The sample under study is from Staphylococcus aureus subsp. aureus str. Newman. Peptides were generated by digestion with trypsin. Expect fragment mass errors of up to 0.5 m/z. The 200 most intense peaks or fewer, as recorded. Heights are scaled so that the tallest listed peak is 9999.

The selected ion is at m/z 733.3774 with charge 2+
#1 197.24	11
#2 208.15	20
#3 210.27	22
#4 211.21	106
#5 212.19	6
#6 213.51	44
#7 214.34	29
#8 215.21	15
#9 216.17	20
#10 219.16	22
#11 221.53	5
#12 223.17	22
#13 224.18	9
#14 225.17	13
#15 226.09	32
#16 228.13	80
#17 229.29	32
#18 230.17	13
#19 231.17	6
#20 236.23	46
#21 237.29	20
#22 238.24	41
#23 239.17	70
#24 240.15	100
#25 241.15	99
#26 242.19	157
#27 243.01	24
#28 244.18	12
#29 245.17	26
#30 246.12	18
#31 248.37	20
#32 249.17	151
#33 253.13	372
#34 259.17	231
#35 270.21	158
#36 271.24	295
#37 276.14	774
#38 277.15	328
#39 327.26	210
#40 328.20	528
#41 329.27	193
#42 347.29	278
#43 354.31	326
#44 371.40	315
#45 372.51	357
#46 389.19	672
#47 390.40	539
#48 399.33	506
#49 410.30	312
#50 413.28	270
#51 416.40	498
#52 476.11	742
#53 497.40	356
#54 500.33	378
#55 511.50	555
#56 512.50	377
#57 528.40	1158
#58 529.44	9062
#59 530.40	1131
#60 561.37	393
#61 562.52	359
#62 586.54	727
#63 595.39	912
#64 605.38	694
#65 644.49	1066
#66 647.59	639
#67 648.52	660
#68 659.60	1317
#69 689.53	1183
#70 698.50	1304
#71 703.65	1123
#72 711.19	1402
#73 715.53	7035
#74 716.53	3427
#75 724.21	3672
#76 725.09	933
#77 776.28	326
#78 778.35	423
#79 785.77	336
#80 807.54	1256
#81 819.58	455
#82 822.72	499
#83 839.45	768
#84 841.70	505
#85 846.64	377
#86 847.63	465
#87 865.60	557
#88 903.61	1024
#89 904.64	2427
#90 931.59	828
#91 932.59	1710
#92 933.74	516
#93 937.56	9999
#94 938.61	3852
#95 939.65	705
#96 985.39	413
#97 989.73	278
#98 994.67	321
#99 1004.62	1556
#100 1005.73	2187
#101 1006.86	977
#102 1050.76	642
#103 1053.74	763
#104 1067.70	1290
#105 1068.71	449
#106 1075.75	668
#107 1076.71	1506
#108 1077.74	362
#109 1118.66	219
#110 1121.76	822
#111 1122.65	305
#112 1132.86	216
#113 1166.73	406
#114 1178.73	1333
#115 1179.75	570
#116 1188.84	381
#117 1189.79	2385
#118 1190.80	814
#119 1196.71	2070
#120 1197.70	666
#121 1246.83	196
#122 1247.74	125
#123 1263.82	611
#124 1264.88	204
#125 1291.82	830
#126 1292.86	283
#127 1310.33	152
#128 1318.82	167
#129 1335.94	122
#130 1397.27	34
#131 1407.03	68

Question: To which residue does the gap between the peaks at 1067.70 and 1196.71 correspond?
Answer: Gap 129.01: glutamate (E), residue mass 129.04.

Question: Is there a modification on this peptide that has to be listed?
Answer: No, none.

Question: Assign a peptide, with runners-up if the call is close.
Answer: LREEMYDIAGLR 99%

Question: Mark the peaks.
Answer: 271.24 -> y(2)-NH3, 327.26 -> y(3)-H2O, 371.40 -> a(3), 416.40 -> y(4), 500.33 -> a(4), 528.40 -> b(4), 529.44 -> y(5), 530.40 -> y(5) M+1, 644.49 -> y(6), 659.60 -> b(5), 724.21 -> p-H2O²⁺, 807.54 -> y(7), 937.56 -> b(7), 938.61 -> y(8), 939.65 -> y(8) M+1, 1067.70 -> y(9), 1068.71 -> y(9) M+1, 1121.76 -> b(9), 1122.65 -> b(9) M+1, 1178.73 -> b(10), 1196.71 -> y(10), 1197.70 -> y(10) M+1, 1263.82 -> a(11), 1291.82 -> b(11), 1292.86 -> b(11) M+1